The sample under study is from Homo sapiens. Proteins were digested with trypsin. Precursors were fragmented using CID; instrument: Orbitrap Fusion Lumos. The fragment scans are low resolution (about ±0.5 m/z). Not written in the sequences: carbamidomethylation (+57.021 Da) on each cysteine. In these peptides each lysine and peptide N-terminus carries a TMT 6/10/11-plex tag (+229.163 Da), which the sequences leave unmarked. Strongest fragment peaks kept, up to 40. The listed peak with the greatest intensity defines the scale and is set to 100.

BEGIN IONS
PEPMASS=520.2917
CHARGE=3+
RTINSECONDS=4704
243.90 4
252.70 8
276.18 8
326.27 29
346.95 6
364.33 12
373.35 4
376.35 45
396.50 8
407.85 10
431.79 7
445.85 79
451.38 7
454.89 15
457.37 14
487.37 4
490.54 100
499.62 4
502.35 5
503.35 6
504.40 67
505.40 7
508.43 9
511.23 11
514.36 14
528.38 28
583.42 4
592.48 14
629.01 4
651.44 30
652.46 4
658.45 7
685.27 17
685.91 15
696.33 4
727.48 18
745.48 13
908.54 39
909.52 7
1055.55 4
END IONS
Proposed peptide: QASAASYFQK (secure)
Mods: only the fixed ones
Formula: C65[13C]8H113N15[15N]2O20
Theoretical neutral mass: 1557.8557 Da
Precursor error: -1.5 ppm
Share of listed intensity explained: 67%
Bond coverage: 5 of 9
Organism: Homo sapiens
Peak assignments: 376.35 = y1 +K, 504.40 = y2 +Q, 252.70 = y2(2+), 651.44 = y3 +F, 326.27 = y3(2+), 407.85 = y4(2+) +Y, 451.38 = y5(2+) +S, 658.45 = b5, 745.48 = b6 +S, 373.35 = b6(2+), 908.54 = b7 +Y, 454.89 = b7(2+), 1055.55 = b8 +F, 528.38 = b8(2+), 727.48 = b6-18, 364.33 = b6-18(2+), 445.85 = b7-18(2+), 583.42 = b9-18(2+), 592.48 = b9(2+) or y9-18(2+), 514.36 = precursor-18(3+), 505.40 = y2 13C, 652.46 = y3 13C, 909.52 = b7 13C